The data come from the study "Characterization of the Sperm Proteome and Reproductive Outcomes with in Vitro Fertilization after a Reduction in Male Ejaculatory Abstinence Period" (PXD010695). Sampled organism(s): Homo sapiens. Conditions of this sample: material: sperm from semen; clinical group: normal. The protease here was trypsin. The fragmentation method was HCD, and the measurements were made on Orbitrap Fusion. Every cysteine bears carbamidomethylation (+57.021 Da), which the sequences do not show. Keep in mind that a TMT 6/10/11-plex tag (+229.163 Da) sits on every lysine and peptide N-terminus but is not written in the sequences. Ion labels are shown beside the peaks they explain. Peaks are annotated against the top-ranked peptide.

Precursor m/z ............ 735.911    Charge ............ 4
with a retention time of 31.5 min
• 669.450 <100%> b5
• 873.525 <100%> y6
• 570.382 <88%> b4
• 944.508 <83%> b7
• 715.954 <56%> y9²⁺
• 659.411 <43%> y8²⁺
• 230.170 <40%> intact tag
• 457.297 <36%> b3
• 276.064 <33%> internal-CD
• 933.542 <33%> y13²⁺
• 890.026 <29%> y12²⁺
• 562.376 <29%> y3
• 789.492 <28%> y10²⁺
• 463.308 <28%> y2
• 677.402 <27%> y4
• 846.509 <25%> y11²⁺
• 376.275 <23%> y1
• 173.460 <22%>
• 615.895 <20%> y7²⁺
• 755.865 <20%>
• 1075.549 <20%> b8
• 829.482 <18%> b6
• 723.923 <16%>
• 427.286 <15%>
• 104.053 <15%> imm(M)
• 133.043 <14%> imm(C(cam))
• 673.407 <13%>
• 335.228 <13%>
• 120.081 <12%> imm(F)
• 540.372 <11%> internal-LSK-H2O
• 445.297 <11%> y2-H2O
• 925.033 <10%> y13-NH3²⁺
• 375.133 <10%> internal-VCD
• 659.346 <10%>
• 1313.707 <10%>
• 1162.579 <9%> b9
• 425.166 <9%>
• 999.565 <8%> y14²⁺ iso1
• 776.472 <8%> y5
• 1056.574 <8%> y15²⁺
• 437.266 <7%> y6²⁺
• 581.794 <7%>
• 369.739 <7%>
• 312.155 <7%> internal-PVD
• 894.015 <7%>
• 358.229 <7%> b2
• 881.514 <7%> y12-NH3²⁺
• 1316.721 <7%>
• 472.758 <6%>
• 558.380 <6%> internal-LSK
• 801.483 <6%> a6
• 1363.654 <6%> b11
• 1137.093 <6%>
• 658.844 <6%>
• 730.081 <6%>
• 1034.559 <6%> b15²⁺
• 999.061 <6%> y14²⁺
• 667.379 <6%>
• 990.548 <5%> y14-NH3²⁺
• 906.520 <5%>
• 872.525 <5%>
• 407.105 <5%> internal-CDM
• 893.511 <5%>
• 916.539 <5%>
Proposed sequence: GAVLVCDMSSNFLSKPVDVSK (confidence 0.99)
Modified residues: only the fixed ones
Molecular formula: C121[13C]12H221N28[15N]3O38S2
Matched intensity: 84%
Bond coverage: 19 of 20
Protein match: Phosphoserine aminotransferase (PSAT1, Q9Y617)
Protein positions: 170-190
Order not shown by the fragments: G1-A2